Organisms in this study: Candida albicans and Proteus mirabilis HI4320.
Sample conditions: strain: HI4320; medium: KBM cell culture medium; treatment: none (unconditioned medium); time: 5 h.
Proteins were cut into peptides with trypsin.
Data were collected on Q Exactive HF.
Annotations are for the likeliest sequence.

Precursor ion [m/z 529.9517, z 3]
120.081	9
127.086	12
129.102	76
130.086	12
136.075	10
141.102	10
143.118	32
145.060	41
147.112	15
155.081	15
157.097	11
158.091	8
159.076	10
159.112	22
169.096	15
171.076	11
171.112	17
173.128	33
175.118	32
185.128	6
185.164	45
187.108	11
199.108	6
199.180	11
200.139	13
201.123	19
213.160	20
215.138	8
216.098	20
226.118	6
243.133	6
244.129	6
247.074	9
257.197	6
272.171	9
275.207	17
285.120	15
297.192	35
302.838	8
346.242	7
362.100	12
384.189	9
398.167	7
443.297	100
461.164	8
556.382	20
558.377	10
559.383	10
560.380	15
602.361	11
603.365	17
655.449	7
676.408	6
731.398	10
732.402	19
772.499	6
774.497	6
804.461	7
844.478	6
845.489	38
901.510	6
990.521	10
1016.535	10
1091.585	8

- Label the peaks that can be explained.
  147.112 = y1 | 275.207 = y2 | 346.242 = y3 | 443.297 = y4 | 556.382 = y5 | 655.449 = y6 | 901.510 = y8 | 1016.535 = y9 | 145.060 = b2 | 216.098 = b3 | 129.102 = y1-H2O | 130.086 = y1-NH3 | 257.197 = y2-H2O | 285.120 = b4-H2O | 384.189 = b5-H2O | 226.118 = SVG-H2O internal | 244.129 = SVG internal | 297.192 = PAK internal | 362.100 = DDM internal

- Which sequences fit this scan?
  SGASVGIDDMVIPAKK (very high, 99%)

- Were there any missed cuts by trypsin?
  1; cleavage was missed after K15.

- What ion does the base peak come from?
  m/z 443.297 corresponds to y4, i.e. the last 4 residues (PAKK), charge 1+.

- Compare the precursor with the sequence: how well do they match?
  Calculated m/z: 529.9519; error: -0.3 ppm.